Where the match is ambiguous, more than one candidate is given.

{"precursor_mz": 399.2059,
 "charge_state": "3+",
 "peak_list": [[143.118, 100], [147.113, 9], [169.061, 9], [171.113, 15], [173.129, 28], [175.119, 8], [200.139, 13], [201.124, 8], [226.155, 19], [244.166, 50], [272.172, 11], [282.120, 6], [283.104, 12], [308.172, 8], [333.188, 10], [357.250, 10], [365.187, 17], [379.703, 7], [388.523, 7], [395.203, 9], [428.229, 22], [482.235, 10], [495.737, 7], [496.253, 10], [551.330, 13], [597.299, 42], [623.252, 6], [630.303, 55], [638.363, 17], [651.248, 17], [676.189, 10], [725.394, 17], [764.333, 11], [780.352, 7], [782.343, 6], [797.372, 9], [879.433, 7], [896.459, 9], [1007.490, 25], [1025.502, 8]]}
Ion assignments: 143.118 a2 | 147.113 y1 | 171.113 b2 | 226.155 y2-18 | 244.166 y2 | 282.120 int. SGH | 308.172 int. GHL | 357.250 y3 | 395.203 int. SGHL | 551.330 y5 | 638.363 y6 | 725.394 y7 | 879.433 y9-17 | 896.459 y9 | 1007.490 y10-18 | 1025.502 y10
Peptide candidates:
1) GIEGNSSGHLPK (near certain)
Precursor mass error: -2.9 ppm
Intensity explained: 49%
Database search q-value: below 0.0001
Protein: Zinc finger C2HC domain-containing protein 1A (Zc2hc1a, Q8BJH1)
Taxon: Mus musculus
Measured neutral mass: 1194.596 Da
Residues whose order the peaks leave open: G1-I2, G4-N5, G8-H9

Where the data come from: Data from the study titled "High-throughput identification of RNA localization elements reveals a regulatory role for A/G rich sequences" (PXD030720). The sample was prepared from Mus musculus. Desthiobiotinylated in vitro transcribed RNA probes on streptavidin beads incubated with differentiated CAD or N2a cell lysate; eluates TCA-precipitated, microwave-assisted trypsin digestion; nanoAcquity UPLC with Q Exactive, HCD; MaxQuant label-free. Sample conditions: material: RNA pull-down eluate from differentiated neuronal cell lysate; extract: desthiobiotinylated RNA affinity purification. The sample was digested using trypsin. The instrument was Q Exactive HF. Charge deconvolution was applied to those fragments whose charge was readable.